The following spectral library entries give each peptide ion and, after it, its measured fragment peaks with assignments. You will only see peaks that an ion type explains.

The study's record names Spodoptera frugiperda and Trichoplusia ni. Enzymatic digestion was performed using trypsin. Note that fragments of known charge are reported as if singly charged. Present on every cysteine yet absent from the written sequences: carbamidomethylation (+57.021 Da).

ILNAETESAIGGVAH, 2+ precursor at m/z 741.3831
  Mz 186.087 Int 100 [internal-NA]
  Mz 199.181 Int 84 [a(2)+]
  Mz 156.077 Int 81 [y(1)+]
  Mz 440.225 Int 61 [y(5)+]
  Mz 227.114 Int 53 [y(2)+]
  Mz 227.175 Int 47 [b(2)+]
  Mz 341.218 Int 35 [b(3)+]
  Mz 941.468 Int 33 [y(10)+]
  Mz 711.379 Int 27 [y(8)+]
  Mz 158.093 Int 23 [internal-NA-CO]
  Mz 383.202 Int 23 [y(4)+]
  Mz 228.135 Int 22 [internal-LN]
  Mz 553.311 Int 22 [y(6)+]
  Mz 110.072 Int 22 [imm H]
  Mz 315.130 Int 19 [internal-NAE]
  Mz 299.172 Int 19 [internal-LNA]
  Mz 242.150 Int 16 [internal-AIG]
  Mz 1070.510 Int 16 [y(11)+]
  Mz 840.420 Int 15 [y(9)+]
  Mz 624.349 Int 14 [y(7)+]
  Mz 1255.588 Int 14 [y(13)+]
  Mz 1141.548 Int 12 [y(12)+]
Estimated confidence: confident, 99%

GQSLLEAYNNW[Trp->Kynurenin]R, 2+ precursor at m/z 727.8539
  Mz 956.422 Int 100 [y(7)+]
  Mz 1069.506 Int 76 [y(8)+]
  Mz 827.379 Int 75 [y(6)+]
  Mz 255.109 Int 64 [b(3)-H2O+]
  Mz 186.087 Int 60 [b(2)+]
  Mz 273.119 Int 44 [b(3)+]
  Mz 756.341 Int 42 [y(5)+]
  Mz 1269.622 Int 35 [y(10)+]
  Mz 169.061 Int 32 [b(2)-NH3+]
  Mz 175.119 Int 32 [y(1)+]
  Mz 201.123 Int 22 [internal-SL]
  Mz 593.280 Int 19 [y(4)+]
  Mz 1182.591 Int 18 [y(9)+]
  Mz 136.076 Int 18 [imm Y]
  Mz 173.129 Int 18 [internal-SL-CO]
  Mz 348.167 Int 15 [y(2)-NH3+]
  Mz 368.193 Int 15 [b(4)-H2O+]
  Mz 256.092 Int 12 [b(3)-NH3+]
  Mz 243.134 Int 12 [internal-LE]
  Mz 215.139 Int 9 [internal-LE-CO]
  Mz 479.235 Int 9 [y(3)+]
  Mz 939.403 Int 9 [y(7)-NH3+]
  Mz 158.092 Int 8 [a(2)+]
  Mz 365.191 Int 8 [y(2)+]
  Mz 296.197 Int 8 [internal-SLL-H2O]
  Mz 314.207 Int 8 [internal-SLL]
Estimated confidence: fairly confident, 90%

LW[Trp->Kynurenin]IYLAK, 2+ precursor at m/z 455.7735
  Mz 218.150 Int 100 [y(2)+]
  Mz 607.381 Int 80 [y(5)+]
  Mz 331.234 Int 67 [y(3)+]
  Mz 147.113 Int 66 [y(1)+]
  Mz 494.297 Int 65 [y(4)+]
  Mz 304.166 Int 56 [b(2)+]
  Mz 136.076 Int 54 [imm Y]
  Mz 129.102 Int 53 [y(1)-H2O+]
  Mz 130.086 Int 33 [y(1)-NH3+]
  Mz 390.239 Int 33 [internal-IYL]
  Mz 797.457 Int 24 [y(6)+]
  Mz 467.230 Int 20 [internal-W[Trp->Kynurenin]IY]
  Mz 200.139 Int 18 [y(2)-H2O+]
  Mz 276.171 Int 17 [a(2)+]
  Mz 348.192 Int 15 [internal-YLA]
  Mz 780.429 Int 11 [y(6)-NH3+]
Estimated confidence: fairly confident, 90%

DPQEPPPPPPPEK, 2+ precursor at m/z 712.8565
  Mz 761.420 Int 100 [y(7)+]
  Mz 567.314 Int 85 [y(5)+]
  Mz 664.367 Int 68 [y(6)+]
  Mz 955.525 Int 41 [y(9)+]
  Mz 470.261 Int 41 [y(4)+]
  Mz 858.474 Int 39 [y(8)+]
  Mz 470.189 Int 32 [b(4)+]
  Mz 341.146 Int 28 [b(3)+]
  Mz 226.119 Int 17 [internal-PQ]
  Mz 355.161 Int 16 [internal-PQE]
  Mz 185.092 Int 15 [a(2)+]
  Mz 258.109 Int 15 [internal-QE]
  Mz 213.087 Int 14 [b(2)+]
  Mz 323.135 Int 14 [b(3)-H2O+]
  Mz 373.208 Int 14 [y(3)+]
  Mz 195.113 Int 13 [internal-PP]
  Mz 442.193 Int 8 [a(4)+]
  Mz 230.114 Int 8 [internal-QE-CO]
  Mz 147.113 Int 8 [y(1)+]
  Mz 195.076 Int 7 [b(2)-H2O+]
Estimated confidence: confident, 99%

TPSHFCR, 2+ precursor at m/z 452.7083
  Mz 619.276 Int 100 [y(4)+]
  Mz 706.307 Int 78 [y(5)+]
  Mz 110.072 Int 50 [imm H]
  Mz 482.217 Int 45 [y(3)+]
  Mz 171.113 Int 41 [a(2)+]
  Mz 803.360 Int 39 [y(6)+]
  Mz 175.119 Int 28 [y(1)+]
  Mz 225.098 Int 23 [internal-SH]
  Mz 199.108 Int 19 [b(2)+]
  Mz 335.147 Int 18 [y(2)+]
  Mz 688.297 Int 15 [y(5)-H2O+]
  Mz 157.097 Int 11 [internal-PS-CO]
  Mz 285.135 Int 9 [internal-HF]
  Mz 185.092 Int 9 [internal-PS]
  Mz 372.166 Int 7 [internal-SHF]
  Mz 268.129 Int 7 [b(3)-H2O+]
  Mz 197.104 Int 6 [internal-SH-CO]
  Mz 785.348 Int 5 [y(6)-H2O+]
  Mz 318.122 Int 5 [y(2)-NH3+]
  Mz 465.191 Int 5 [y(3)-NH3+]
  Mz 158.092 Int 4 [y(1)-NH3+]
  Mz 120.081 Int 4 [imm F]
  Mz 308.106 Int 4 [internal-FC]
  Mz 257.139 Int 4 [internal-HF-CO]
  Mz 181.096 Int 4 [b(2)-H2O+]
  Mz 689.285 Int 4 [y(5)-NH3+]
  Mz 207.089 Int 4 [internal-SH-H2O]
  Mz 112.087 Int 4 [imm R-NH3]
Estimated confidence: confident, 99%

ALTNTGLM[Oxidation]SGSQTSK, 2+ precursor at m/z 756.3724
  Mz 157.134 Int 100 [a(2)+]
  Mz 694.336 Int 79 [y(7)+]
  Mz 185.129 Int 76 [b(2)+]
  Mz 1011.478 Int 59 [y(10)+]
  Mz 216.098 Int 57 [internal-TN]
  Mz 841.372 Int 55 [y(8)+]
  Mz 947.479 Int 53 [y(10)-CH4SO+]
  Mz 777.374 Int 44 [y(8)-CH4SO+]
  Mz 1112.526 Int 34 [y(11)+]
  Mz 607.305 Int 32 [y(6)+]
  Mz 335.192 Int 29 [y(3)+]
  Mz 234.145 Int 28 [y(2)+]
  Mz 1048.527 Int 27 [y(11)-CH4SO+]
  Mz 147.113 Int 25 [y(1)+]
  Mz 129.102 Int 24 [y(1)-H2O+]
  Mz 317.146 Int 22 [internal-TNT]
  Mz 286.176 Int 19 [b(3)+]
  Mz 550.282 Int 16 [y(5)+]
  Mz 890.458 Int 16 [y(9)-CH4SO+]
  Mz 954.457 Int 15 [y(9)+]
  Mz 676.324 Int 15 [y(7)-H2O+]
  Mz 299.135 Int 14 [internal-TNT-H2O]
  Mz 1162.574 Int 14 [y(12)-CH4SO+]
  Mz 198.087 Int 13 [internal-TN-H2O]
  Mz 268.166 Int 13 [b(3)-H2O+]
  Mz 130.086 Int 12 [y(1)-NH3+]
  Mz 1263.618 Int 11 [y(13)-CH4SO+]
  Mz 188.103 Int 10 [internal-TN-CO]
Estimated confidence: confident, 99%